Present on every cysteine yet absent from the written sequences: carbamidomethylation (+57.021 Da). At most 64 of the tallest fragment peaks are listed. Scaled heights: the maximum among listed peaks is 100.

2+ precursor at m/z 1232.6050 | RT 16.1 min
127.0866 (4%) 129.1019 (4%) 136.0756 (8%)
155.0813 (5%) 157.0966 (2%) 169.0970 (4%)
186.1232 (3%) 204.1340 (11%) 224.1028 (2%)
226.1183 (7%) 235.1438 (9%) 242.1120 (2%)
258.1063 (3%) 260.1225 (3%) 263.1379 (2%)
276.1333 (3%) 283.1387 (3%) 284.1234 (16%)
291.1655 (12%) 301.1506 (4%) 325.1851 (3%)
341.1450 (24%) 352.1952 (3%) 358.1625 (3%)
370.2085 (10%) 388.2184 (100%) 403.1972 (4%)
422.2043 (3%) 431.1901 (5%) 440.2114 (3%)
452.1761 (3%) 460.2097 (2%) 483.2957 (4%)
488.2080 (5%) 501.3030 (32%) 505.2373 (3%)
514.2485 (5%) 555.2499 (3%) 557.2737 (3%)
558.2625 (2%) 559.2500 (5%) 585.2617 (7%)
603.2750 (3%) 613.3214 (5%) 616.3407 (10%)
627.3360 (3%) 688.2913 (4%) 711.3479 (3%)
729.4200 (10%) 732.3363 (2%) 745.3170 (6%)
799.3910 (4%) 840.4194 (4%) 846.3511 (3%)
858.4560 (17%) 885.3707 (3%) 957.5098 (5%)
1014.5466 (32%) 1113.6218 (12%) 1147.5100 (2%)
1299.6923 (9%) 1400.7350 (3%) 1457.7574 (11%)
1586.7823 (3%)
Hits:
1. YVGPADFQEGTWVGVELDLPSGK (99%)
Elemental formula: C113H166N26O36
Monoisotopic mass: 2463.1958 Da
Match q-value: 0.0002
Observed mass: 2463.195 Da
Explained peaks: 127.0866 -> internal GP-28 | 129.1019 -> y1-18 | 136.0756 -> Y immonium | 155.0813 -> internal GP | 157.0966 -> internal VG | 169.0970 -> internal PA | 186.1232 -> y2-18 | 204.1340 -> y2 | 224.1028 -> internal PSG-18 | 226.1183 -> internal GPA | 235.1438 -> a2 | 242.1120 -> internal PSG | 258.1063 -> internal QE | 263.1379 -> b2 | 276.1333 -> internal FQ | 284.1234 -> internal PAD | 291.1655 -> y3 | 325.1851 -> internal VGPA | 341.1450 -> internal GPAD | 358.1625 -> internal ELD | 370.2085 -> y4-18 | 388.2184 -> y4 | 431.1901 -> internal PADF | 483.2957 -> y5-18 | 501.3030 -> y5 | 559.2500 -> internal PADFQ | 585.2617 -> b6-18 | 603.2750 -> b6 | 688.2913 -> internal PADFQE | 729.4200 -> y7 | 732.3363 -> b7-18 | 858.4560 -> y8 | 957.5098 -> y9 | 1014.5466 -> y10 | 1113.6218 -> y11 | 1147.5100 -> b11-18 | 1299.6923 -> y12 | 1400.7350 -> y13 | 1457.7574 -> y14 | 1586.7823 -> y15

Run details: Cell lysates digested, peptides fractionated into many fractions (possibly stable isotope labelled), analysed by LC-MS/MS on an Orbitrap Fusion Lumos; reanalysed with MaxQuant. The protein sample was treated with trypsin for digestion. Data were collected on Orbitrap Fusion Lumos.